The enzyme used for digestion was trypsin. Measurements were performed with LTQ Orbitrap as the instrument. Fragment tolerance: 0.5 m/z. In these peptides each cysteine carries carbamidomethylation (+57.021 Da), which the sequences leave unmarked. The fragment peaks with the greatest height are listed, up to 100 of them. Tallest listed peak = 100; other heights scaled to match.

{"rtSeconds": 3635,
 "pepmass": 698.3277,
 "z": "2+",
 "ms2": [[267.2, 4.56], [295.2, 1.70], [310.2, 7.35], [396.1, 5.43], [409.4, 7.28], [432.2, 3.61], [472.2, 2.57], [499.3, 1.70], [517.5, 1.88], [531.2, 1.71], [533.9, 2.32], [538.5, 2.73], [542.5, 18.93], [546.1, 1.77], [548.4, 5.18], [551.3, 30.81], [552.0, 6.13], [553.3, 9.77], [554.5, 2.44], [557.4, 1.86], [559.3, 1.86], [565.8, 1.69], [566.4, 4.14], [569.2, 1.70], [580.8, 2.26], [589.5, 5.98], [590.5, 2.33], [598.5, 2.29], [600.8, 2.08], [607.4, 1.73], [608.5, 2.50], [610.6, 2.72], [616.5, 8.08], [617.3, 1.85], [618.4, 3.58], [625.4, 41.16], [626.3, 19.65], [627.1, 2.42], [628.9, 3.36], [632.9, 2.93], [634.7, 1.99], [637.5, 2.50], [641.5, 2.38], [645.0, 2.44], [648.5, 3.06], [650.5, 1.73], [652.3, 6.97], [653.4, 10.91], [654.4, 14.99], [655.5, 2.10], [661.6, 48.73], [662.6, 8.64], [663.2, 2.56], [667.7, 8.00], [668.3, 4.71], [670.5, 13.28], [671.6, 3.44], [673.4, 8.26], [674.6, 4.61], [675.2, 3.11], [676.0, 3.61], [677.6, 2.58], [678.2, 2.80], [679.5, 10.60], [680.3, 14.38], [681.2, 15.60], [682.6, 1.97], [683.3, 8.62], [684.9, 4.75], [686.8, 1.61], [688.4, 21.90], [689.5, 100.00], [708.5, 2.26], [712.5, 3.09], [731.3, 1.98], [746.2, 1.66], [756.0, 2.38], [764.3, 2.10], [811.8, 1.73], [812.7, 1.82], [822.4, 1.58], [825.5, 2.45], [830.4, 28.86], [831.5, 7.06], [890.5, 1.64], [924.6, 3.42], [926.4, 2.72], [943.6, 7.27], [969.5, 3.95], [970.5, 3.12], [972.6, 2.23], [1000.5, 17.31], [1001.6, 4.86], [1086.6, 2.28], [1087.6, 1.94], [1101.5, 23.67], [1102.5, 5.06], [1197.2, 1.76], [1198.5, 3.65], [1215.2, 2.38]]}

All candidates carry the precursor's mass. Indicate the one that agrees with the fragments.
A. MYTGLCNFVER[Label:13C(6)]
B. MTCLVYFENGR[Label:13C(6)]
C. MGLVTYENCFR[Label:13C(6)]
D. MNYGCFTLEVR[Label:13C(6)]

Which one? A, MYTGLCNFVER[Label:13C(6)]. b and y ion matches: 15 for A, 4 for B, 3 for C and 4 for D.

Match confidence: secure, 99%
Fragment annotation:
- a2, 267.2
- y2, 310.2
- b3, 396.1
- y3, 409.4
- y7^2+, 472.2
- y9-H2O^2+, 542.5
- y9^2+, 551.3
- b5, 566.4
- y5-NH3, 653.4
- y5, 670.5
- y5 isotope, 671.6
- prec-H2O^2+, 689.5
- y6, 830.4
- y6 isotope, 831.5
- b8-H2O, 969.5
- y8, 1000.5
- y8 isotope, 1001.6
- b9, 1086.6
- b9 isotope, 1087.6
- y9, 1101.5
- y9 isotope, 1102.5
- b10-NH3, 1198.5